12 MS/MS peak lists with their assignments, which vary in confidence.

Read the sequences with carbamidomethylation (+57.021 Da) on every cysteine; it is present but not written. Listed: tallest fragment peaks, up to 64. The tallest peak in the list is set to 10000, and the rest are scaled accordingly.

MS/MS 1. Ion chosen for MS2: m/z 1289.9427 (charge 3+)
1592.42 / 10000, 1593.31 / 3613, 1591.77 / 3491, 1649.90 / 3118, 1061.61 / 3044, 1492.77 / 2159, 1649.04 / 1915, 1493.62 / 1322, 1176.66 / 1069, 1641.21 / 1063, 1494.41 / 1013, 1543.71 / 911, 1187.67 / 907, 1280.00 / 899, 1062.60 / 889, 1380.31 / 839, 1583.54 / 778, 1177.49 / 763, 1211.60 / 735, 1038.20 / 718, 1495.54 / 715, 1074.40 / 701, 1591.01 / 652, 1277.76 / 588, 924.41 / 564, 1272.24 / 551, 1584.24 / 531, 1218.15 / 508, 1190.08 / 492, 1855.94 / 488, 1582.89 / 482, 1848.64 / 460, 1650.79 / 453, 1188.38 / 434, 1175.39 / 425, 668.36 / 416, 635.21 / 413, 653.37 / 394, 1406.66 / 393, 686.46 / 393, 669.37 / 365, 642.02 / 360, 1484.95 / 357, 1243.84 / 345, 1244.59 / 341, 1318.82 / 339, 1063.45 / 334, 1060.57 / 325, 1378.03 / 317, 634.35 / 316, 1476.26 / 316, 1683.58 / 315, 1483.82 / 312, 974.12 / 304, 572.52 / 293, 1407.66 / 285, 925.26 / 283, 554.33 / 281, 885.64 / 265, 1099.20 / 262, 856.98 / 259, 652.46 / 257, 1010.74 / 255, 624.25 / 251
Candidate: AEENQNPTPEEAAIVEAGAVSQLLTEN[Deamidated]GFSHESLER (leaning, 75%)
Fragment matches: y(10) 1176.66, y(11)++ 653.37, y(12) 1406.66, y(16)++ 924.41, y(17)++ 974.12, y(19)++ 1038.20, y(22)++ 1187.67, y(24)++ 1280.00, y(28)++ 1492.77, y(29)++ 1543.71, y(30)++ 1591.77, y(31)++ 1649.04, y(9) or y(30)+++ 1061.61, y(10) isotope 1177.49, y(12) isotope 1407.66

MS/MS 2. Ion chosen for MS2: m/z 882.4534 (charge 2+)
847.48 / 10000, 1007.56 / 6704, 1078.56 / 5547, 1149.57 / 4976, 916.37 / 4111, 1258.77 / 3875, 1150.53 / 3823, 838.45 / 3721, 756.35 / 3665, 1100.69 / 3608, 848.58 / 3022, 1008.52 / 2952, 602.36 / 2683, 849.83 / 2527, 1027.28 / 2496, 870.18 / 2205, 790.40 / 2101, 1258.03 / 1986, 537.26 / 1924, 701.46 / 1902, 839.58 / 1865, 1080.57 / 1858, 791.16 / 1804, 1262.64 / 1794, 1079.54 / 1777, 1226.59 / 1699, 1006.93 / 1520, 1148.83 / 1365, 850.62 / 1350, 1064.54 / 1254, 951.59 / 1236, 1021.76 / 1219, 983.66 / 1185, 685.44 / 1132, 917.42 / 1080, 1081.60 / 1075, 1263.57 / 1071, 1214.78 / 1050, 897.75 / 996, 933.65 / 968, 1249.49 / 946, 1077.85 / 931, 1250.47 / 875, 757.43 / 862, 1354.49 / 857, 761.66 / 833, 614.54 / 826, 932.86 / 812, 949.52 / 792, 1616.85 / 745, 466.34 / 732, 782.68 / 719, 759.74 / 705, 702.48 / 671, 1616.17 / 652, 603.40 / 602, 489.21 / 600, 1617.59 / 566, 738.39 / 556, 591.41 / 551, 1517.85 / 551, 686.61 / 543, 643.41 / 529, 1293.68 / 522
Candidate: GIAMQIAACPNVQYVK isolated at M+1 (confident, 99%)
Monoisotopic mass: 1761.8906 Da | Explained intensity: 50% | Order not shown by the fragments: G1-A3, M4-Q5, P10-V12, Q13-Y14
Fragment matches: y(4) 537.26, y(7) 847.48, y(8) 1007.56, y(9) 1078.56, y(10) 1149.57, y(11) 1262.64, y(13)++ 761.66, b(7) 685.44, b(8) 756.35, b(9) 916.37, b(12) 1226.59, b(14) 1517.85, b(15) 1616.85, b(8)-H2O 738.39, b(7) isotope 686.61, b(8) isotope 757.43, y(7) isotope 848.58, b(9) isotope 917.42, y(8) isotope 1008.52, y(9) isotope 1079.54, y(10) isotope 1150.53, y(11) isotope 1263.57

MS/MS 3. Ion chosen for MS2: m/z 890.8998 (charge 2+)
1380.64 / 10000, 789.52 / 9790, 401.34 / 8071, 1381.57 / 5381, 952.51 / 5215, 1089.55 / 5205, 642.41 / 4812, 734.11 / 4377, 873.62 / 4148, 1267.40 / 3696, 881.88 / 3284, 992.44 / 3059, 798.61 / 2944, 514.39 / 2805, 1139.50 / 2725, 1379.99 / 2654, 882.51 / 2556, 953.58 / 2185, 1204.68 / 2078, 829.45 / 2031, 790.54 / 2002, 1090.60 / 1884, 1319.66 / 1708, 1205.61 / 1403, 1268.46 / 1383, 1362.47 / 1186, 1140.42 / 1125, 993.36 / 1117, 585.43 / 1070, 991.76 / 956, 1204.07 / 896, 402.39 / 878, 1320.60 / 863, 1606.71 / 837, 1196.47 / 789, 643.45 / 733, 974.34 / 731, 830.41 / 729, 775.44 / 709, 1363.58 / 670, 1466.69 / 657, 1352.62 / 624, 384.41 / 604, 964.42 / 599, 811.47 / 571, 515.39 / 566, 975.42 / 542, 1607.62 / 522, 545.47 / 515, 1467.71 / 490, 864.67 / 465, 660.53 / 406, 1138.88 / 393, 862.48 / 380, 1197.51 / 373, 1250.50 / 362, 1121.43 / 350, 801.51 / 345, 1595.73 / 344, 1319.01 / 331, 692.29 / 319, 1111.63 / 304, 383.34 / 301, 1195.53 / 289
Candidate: GQQ[Deamidated]FDDHYFGAIPER (fairly confident, 95%)
Monoisotopic mass: 1779.7853 Da | Explained intensity: 81% | Order not shown by the fragments: P13-E14
Fragment matches: y(3) 401.34, y(4) 514.39, y(5) 585.43, y(6) 642.41, y(7) 789.52, y(8) 952.51, y(9) 1089.55, y(9)++ 545.47, y(10) 1204.68, y(11) 1319.66, y(11)++ 660.53, y(12) 1466.69, y(12)++ 734.11, y(13) 1595.73, y(13)++ 798.61, y(14)++ 862.48, b(6) 692.29, b(7) 829.45, b(8) 992.44, b(9) 1139.50, b(10) 1196.47, b(12) 1380.64, b(14) 1606.71, y(3)-H2O 383.34, b(7)-H2O 811.47, b(8)-H2O 974.34, b(9)-H2O 1121.43, b(11)-NH3 1250.50, a(8) 964.42, a(12) 1352.62, parent-H2O++ 881.88, y(3) isotope 402.39, y(4) isotope 515.39, y(6) isotope 643.45, y(7) isotope 790.54, b(7) isotope 830.41, y(8) isotope 953.58, b(8) isotope 993.36, y(9) isotope 1090.60, b(9) isotope 1140.42, b(10) isotope 1197.51, y(10) isotope 1205.61, y(11) isotope 1320.60, b(12) isotope 1381.57, y(12) isotope 1467.71, b(14) isotope 1607.62

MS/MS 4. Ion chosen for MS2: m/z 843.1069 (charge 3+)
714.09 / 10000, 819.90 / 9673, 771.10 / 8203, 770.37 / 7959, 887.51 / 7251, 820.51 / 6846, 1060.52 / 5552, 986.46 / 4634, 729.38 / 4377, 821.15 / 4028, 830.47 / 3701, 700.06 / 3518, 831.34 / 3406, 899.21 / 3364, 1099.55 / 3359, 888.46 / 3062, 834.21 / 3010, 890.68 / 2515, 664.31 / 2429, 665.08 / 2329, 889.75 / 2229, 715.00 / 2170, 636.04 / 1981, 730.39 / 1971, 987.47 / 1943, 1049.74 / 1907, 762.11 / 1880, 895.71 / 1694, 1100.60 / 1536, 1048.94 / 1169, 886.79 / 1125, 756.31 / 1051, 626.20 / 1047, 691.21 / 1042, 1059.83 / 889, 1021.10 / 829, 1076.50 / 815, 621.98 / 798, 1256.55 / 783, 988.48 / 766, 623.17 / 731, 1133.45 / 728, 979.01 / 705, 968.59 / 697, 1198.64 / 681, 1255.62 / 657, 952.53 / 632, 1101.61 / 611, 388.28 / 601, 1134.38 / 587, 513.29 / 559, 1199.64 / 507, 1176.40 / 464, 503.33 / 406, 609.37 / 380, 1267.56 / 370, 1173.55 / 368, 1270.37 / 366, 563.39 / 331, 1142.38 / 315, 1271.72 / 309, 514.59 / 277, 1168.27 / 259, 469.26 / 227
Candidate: AGNWGHILNLGHGVLVGTPEDNVR isolated at M+2 (confident, 98%)
Monoisotopic mass: 2524.2935 Da | Explained intensity: 61% | Order not shown by the fragments: A1-N3, G5-I7, L8-L10, G11-H12, P19-E20, N22-V23
Fragment matches: y(3) 388.28, y(4) 503.33, y(6) 729.38, y(7) 830.47, y(8) 887.51, y(9) 986.46, y(10) 1099.55, y(11) 1198.64, y(12) 1255.62, y(17)++ 895.71, y(20)++ 1048.94, y(20)+++ 700.06, y(21)++ 1142.38, b(10) 1076.50, b(12)++ 636.04, b(13)++ 664.31, b(14)++ 714.09, b(15)++ 770.37, b(16)++ 819.90, b(18)++ 899.21, b(23)++ 1176.40, y(9)-H2O 968.59, b(5)-NH3 469.26, b(21)-H2O++ 1060.52, y(6) isotope 730.39, y(8) isotope 888.46, y(9) isotope 987.47, y(10) isotope 1100.60, y(11) isotope 1199.64

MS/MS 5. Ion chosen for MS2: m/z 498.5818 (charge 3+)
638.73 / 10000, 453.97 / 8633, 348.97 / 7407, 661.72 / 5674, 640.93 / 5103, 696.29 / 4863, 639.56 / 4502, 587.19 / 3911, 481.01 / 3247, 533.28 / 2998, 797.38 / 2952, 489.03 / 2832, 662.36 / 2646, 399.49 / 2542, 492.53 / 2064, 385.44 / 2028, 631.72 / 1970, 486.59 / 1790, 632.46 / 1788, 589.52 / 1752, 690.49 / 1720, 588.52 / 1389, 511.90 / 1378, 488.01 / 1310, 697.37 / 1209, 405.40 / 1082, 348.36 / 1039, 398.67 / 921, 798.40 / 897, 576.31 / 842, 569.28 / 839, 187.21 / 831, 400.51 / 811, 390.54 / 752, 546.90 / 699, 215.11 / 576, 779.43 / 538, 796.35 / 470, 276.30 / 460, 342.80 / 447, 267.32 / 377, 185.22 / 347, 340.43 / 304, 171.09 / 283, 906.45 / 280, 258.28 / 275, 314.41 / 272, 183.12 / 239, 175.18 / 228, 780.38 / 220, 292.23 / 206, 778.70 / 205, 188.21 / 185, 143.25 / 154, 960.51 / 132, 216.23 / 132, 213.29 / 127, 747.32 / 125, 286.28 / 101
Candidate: AVETGEPIYQETR isolated at M+1 (confident, 99%)
Monoisotopic mass: 1491.7205 Da | Explained intensity: 51% | Order not shown by the fragments: A1-V2, E3-T4, G5-E6, Q10-E11
Fragment matches: y(1) 175.18, y(2) 276.30, y(4) 533.28, y(4)++ 267.32, y(5) 696.29, y(5)++ 348.97, y(7) 906.45, y(7)++ 453.97, y(9)++ 546.90, y(11)++ 661.72, b(2) 171.09, b(6) 587.19, b(7)++ 342.80, b(8) 797.38, b(8)++ 399.49, b(9) 960.51, b(9)++ 481.01, b(6)-H2O 569.28, b(8)-H2O 779.43, y(6)++ or y(3) 405.40, parent-H2O+++ 492.53, y(5) isotope 697.37, b(8)-H2O isotope 780.38, b(8) isotope 798.40

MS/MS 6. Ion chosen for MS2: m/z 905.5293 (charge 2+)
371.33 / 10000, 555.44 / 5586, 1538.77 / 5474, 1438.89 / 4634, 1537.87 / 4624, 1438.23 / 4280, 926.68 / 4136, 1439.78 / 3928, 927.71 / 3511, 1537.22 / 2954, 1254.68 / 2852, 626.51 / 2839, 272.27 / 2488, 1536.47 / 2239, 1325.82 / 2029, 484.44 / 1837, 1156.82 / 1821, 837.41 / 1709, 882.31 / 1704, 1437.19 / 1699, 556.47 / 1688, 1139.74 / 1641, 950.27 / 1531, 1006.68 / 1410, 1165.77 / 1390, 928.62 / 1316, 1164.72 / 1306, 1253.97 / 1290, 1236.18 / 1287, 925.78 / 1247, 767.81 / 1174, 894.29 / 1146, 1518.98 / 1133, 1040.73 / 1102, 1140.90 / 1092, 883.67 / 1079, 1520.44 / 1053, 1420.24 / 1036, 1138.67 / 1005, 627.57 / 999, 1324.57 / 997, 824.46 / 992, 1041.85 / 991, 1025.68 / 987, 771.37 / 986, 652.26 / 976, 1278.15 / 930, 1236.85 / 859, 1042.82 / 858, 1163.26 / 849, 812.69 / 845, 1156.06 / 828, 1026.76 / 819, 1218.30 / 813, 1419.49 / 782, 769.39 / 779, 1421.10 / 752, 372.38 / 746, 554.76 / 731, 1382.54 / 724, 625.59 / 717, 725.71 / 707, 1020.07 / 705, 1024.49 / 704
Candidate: SAAVDLIVIDSVAALVPR isolated at M+1 (confident, 99%)
Monoisotopic mass: 1808.0407 Da | Explained intensity: 50% | Order not shown by the fragments: S1-I7, I9-D10, P17-R18
Fragment matches: y(2) 272.27, y(3) 371.33, y(4) 484.44, y(5) 555.44, y(6) 626.51, y(7) 725.71, y(8) 812.69, y(10) 1040.73, y(11) 1139.74, b(8) 769.39, b(13) 1254.68, b(14) 1325.82, b(15) 1438.89, b(16) 1537.87, b(12)-H2O 1165.77, b(13)-H2O 1236.85, y(3) isotope 372.38, y(5) isotope 556.47, y(6) isotope 627.57, y(11) isotope 1140.90, b(15) isotope 1439.78, b(16) isotope 1538.77

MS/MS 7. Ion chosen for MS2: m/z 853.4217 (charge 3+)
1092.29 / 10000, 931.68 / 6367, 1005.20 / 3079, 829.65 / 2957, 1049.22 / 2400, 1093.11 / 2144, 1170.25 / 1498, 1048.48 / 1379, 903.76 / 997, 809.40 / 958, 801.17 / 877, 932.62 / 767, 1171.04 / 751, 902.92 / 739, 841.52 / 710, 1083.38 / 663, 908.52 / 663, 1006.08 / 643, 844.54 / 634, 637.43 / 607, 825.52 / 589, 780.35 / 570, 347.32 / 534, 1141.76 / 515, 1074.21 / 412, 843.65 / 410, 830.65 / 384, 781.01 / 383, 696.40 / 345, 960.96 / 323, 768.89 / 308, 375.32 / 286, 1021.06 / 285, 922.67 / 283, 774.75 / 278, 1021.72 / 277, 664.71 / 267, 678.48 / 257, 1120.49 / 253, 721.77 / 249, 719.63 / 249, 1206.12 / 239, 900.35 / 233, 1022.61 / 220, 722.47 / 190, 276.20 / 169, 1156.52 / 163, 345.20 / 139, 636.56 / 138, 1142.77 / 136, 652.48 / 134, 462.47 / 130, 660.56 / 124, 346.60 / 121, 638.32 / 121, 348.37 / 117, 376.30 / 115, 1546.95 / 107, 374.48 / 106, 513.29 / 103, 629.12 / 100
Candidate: FAGVSSFGFGGTNAHVIVGDYAQQK isolated at M+1 (confident, 99%)
Monoisotopic mass: 2556.2397 Da | Explained intensity: 71% | Order not shown by the fragments: F1-A2, G11-H15, Y21-K25
Fragment matches: y(5) 637.43, y(7) 809.40, y(8) 908.52, y(9) 1021.72, y(10) 1120.49, y(15)++ 801.17, y(16)++ 829.65, y(17)++ 902.92, y(18)++ 931.68, y(19)++ 1005.20, y(20)++ 1048.48, y(21)++ 1092.29, y(22)++ 1141.76, y(23)++ 1170.25, b(3) 276.20, b(4) 375.32, b(7) 696.40, b(9) 900.35, b(15)++ 719.63, b(16)++ 768.89, b(17)++ 825.52, b(19)++ 903.76, b(20)++ 960.96, y(18)-H2O++ 922.67, b(7)-H2O 678.48, a(4) 347.32, y(5) isotope 638.32, y(9) isotope 1022.61

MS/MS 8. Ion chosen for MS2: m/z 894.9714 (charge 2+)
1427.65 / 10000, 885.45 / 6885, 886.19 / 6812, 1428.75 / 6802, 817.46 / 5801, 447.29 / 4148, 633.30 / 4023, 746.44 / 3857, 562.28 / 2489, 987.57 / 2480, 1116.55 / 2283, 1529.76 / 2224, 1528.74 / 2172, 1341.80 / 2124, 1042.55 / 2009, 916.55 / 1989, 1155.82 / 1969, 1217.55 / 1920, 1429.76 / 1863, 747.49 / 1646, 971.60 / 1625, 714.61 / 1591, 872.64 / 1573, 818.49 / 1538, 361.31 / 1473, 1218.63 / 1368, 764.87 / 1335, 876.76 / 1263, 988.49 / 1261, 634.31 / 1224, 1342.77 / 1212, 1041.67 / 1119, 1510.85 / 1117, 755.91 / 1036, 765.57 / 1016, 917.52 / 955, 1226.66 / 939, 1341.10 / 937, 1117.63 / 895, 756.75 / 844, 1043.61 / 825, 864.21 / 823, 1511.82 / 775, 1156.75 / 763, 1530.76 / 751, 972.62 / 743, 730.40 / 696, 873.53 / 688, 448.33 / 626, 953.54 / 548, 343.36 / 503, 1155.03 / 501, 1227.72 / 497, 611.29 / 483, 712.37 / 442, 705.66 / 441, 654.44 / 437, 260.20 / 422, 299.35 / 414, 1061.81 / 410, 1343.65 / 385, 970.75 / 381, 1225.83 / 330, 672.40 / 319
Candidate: MKTPLTEAVALADSQGR isolated at M+1 (confident, 99%)
Monoisotopic mass: 1786.9247 Da | Explained intensity: 75% | Order not shown by the fragments: M1-K2, P4-L5, S14-R17
Fragment matches: y(4) 447.29, y(5) 562.28, y(6) 633.30, y(7) 746.44, y(8) 817.46, y(9) 916.55, y(10) 987.57, y(11) 1116.55, y(12) 1217.55, y(14) 1427.65, y(14)++ 714.61, y(15) 1528.74, y(15)++ 764.87, b(2) 260.20, b(3) 361.31, b(6) 672.40, b(8) 872.64, b(9) 971.60, b(10) 1042.55, b(11) 1155.82, b(12) 1226.66, b(13) 1341.80, y(15)-H2O 1510.85, y(15)-H2O++ 755.91, b(6)-H2O 654.44, b(9)-H2O 953.54, parent-H2O++ 885.45, y(4) isotope 448.33, y(6) isotope 634.31, y(7) isotope 747.49, y(8) isotope 818.49, b(8) isotope 873.53, y(9) isotope 917.52, b(9) isotope 972.62, y(10) isotope 988.49, b(10) isotope 1043.61, y(11) isotope 1117.63, b(11) isotope 1156.75, y(12) isotope 1218.63, b(12) isotope 1227.72, b(13) isotope 1342.77, y(15) isotope 1529.76

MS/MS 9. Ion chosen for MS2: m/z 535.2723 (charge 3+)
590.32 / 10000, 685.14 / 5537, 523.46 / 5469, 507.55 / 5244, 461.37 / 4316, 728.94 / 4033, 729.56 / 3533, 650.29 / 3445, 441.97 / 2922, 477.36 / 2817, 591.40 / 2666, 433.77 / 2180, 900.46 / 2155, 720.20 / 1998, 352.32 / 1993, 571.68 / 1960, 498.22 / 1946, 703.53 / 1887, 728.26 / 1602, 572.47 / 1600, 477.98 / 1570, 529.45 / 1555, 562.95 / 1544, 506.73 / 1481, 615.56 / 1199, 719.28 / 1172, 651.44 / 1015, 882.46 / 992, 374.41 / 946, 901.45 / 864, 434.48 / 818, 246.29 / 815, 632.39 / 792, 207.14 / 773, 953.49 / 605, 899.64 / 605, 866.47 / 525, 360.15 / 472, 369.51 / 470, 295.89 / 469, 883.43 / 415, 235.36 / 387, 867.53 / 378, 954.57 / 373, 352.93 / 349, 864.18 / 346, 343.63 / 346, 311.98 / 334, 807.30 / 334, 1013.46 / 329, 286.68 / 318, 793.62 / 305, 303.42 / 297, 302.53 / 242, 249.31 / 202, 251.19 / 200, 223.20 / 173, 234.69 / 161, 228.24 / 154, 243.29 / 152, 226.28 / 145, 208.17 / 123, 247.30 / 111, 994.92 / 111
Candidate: AYSQSISYLESQVK isolated at M+1 (confident, 99%)
Monoisotopic mass: 1601.7937 Da | Explained intensity: 71% | Order not shown by the fragments: A1-Y2, S3-I6
Fragment matches: y(2) 246.29, y(3) 374.41, y(4) 461.37, y(5) 590.32, y(5)++ 295.89, y(6) 703.53, y(6)++ 352.32, y(7) 866.47, y(7)++ 433.77, y(8) 953.49, y(8)++ 477.36, y(12)++ 685.14, b(6) 650.29, b(7)++ 369.51, b(8) 900.46, b(9) 1013.46, b(9)++ 507.55, b(10)++ 571.68, b(11)++ 615.56, b(13)++ 728.94, b(7)-H2O 719.28, b(8)-H2O 882.46, b(8)-H2O++ 441.97, b(9)-H2O++ 498.22, b(10)-H2O++ 562.95, a(2) 207.14, y(5) isotope 591.40, b(6) isotope 651.44, y(7) isotope 867.53, b(8) isotope 901.45, y(8) isotope 954.57

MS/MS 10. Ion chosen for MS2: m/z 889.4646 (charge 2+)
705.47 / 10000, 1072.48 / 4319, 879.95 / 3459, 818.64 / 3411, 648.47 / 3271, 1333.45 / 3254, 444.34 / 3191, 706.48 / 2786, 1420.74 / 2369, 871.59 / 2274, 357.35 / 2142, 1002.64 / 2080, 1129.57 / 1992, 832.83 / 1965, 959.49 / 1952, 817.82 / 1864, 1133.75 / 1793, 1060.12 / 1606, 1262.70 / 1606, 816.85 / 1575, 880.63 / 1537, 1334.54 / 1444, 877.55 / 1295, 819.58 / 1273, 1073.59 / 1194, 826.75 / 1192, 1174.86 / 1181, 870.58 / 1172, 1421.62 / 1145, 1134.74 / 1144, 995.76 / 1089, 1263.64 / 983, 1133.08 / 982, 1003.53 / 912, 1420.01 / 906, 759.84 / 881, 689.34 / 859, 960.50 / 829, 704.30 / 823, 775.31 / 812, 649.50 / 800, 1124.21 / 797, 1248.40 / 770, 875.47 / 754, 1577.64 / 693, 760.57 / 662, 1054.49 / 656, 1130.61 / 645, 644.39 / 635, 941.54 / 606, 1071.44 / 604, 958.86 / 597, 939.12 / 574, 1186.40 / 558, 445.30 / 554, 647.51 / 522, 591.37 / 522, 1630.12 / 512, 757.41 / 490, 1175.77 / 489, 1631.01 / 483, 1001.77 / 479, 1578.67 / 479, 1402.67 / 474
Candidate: AQSDLEMIAIGGFSPLK isolated at M+1 (confident, 99%)
Monoisotopic mass: 1775.9128 Da | Explained intensity: 64% | Order not shown by the fragments: A1-L5, I8-A9, P15-K17
Fragment matches: y(3) 357.35, y(4) 444.34, y(5) 591.37, y(6) 648.47, y(7) 705.47, y(8) 818.64, y(10) 1002.64, y(11) 1133.75, y(12) 1262.70, b(6) 644.39, b(7) 775.31, b(9) 959.49, b(10) 1072.48, b(11) 1129.57, b(14) 1420.74, y(9)-H2O 871.59, b(7)-H2O 757.41, b(9)-H2O 941.54, b(10)-H2O 1054.49, b(14)-H2O 1402.67, parent-H2O++ 879.95, y(6) isotope 649.50, y(7) isotope 706.48, y(8) isotope 819.58, b(9) isotope 960.50, y(10) isotope 1003.53, b(10) isotope 1073.59, b(11) isotope 1130.61, y(11) isotope 1134.74, y(12) isotope 1263.64, b(14) isotope 1421.62

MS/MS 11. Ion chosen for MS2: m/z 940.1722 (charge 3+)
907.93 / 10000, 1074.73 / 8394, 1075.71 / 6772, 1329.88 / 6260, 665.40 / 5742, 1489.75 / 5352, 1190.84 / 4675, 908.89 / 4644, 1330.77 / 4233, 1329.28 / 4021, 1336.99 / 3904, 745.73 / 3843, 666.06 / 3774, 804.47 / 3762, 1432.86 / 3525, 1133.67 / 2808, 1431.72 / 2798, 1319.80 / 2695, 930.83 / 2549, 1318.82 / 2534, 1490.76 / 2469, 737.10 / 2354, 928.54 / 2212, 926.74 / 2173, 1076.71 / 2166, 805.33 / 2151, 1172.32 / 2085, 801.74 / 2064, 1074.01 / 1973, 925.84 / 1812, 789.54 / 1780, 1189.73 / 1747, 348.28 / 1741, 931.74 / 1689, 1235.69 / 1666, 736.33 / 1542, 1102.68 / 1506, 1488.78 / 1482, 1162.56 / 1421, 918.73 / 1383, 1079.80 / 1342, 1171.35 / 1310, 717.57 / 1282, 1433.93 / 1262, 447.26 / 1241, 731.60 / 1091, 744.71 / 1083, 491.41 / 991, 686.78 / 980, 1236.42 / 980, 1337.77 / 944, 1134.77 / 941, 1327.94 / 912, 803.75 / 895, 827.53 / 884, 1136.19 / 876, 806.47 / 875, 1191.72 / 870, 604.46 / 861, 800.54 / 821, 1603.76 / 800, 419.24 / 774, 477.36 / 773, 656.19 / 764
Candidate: VLN[Deamidated]GLKETYNSLGVPVGSTVQAIQAMK (tentative, 55%) / VLNGLKETYN[Deamidated]SLGVPVGSTVQAIQAMK (doubtful, 15%)
Fragment matches, assuming the first: y(4) 477.36, y(7) 789.54, y(13) 1329.88, y(13)++ 665.40, b(14) 1489.75, b(14)++ 745.73, b(21)++ 1079.80, b(24)++ 1235.69, b(26)++ 1336.99, y(13)-H2O++ 656.19, b(26)-H2O++ 1327.94, y(11) or b(10) 1133.67, y(13) isotope 1330.77, b(14) isotope 1490.76

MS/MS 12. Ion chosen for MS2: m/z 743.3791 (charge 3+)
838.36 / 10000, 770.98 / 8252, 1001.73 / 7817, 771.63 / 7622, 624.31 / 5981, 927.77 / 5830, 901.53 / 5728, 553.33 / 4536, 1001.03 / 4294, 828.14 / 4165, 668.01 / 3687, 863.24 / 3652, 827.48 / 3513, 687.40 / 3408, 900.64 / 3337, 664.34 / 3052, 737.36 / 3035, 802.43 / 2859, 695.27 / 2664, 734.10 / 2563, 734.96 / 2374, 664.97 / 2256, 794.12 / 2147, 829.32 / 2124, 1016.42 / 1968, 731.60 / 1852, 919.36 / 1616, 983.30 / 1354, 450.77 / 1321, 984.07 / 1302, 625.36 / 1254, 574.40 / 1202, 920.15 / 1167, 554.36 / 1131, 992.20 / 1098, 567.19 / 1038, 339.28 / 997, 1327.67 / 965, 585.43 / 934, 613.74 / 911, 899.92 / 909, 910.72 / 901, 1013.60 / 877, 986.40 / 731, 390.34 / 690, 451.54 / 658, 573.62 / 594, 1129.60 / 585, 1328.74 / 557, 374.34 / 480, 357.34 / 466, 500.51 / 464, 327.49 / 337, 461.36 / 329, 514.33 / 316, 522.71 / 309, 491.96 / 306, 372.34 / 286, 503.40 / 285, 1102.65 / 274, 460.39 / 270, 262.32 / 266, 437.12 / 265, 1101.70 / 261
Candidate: LIM[Oxidation]EALGRPNDYTLAYQSR isolated at M+1 (confident, 99%)
Monoisotopic mass: 2226.1103 Da | Explained intensity: 60% | Order not shown by the fragments: G7-R8, P9-D11, S18-R19
Fragment matches: y(2) 262.32, y(3) 390.34, y(4) 553.33, y(5) 624.31, y(6) 737.36, y(7) 838.36, y(11) 1327.67, y(11)++ 664.34, y(13)++ 770.98, y(13)+++ 514.33, y(14)++ 827.48, y(15)++ 863.24, y(16)++ 927.77, y(17)++ 1001.03, y(17)+++ 668.01, b(3) 374.34, b(4) 503.40, b(5) 574.40, b(6) 687.40, b(8) 900.64, b(8)++ 450.77, b(11)++ 613.74, b(12)++ 695.27, b(14)++ 802.43, b(16)++ 919.36, y(3)-H2O 372.34, y(17)-H2O++ 992.20, b(16)-H2O++ 910.72, y(4) isotope 554.36, y(5) isotope 625.36, y(11) isotope 1328.74

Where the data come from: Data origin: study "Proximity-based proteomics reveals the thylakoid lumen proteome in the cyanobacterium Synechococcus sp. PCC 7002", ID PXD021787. Species in the dataset: Synechococcus sp. and Picosynechococcus sp. PCC 7002. In vivo biotin-phenol/H2O2 labelling, bead-beating lysis in RIPA buffer, streptavidin bead enrichment, on-bead trypsin digestion, STAGE-tip desalting; nanoLC on BEH C18 with a 160 min gradient, Q Exactive HF-X top-12 DDA; MaxQuant LFQ. Protease for the digest: trypsin. The instrument was Q Exactive HF-X. MS2 resolution: low (0.5 m/z tolerance).